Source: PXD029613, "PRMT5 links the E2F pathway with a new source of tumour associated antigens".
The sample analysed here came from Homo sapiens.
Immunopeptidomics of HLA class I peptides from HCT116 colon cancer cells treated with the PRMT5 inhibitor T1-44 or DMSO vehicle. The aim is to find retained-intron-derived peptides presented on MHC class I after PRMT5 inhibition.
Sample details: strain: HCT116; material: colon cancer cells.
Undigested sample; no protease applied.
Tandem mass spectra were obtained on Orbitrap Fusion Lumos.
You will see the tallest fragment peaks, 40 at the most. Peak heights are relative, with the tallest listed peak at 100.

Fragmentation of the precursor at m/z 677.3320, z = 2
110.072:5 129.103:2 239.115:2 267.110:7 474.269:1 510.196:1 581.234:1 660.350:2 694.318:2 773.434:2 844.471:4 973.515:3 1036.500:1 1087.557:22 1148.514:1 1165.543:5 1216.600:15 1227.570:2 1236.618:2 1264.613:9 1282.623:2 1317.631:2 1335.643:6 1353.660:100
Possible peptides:
#1 HENEALWREVA (firm)
PTMs: none
Chemical formula: C59H88N18O19
Calculated mass: 1352.6473 Da
Intensity explained: 93%
Bond coverage: 10 of 10
Organism: Homo sapiens
Precursor neutral mass: 1352.649 Da
Order not shown by the fragments: none
Identified fragments: immonium H at 110.07 | a2 at 239.12 | b2 at 267.11 | y4 at 474.27 | b4 at 510.20 | b5 at 581.23 | y5 at 660.35 | b6 at 694.32 | y6 at 773.43 | y7 at 844.47 | y8 at 973.52 | b8 at 1036.50 | y9 at 1087.56 | b9-NH3 at 1148.51 | b9 at 1165.54 | y10 at 1216.60 | a10 at 1236.62 | b10 at 1264.61 | p at 1353.66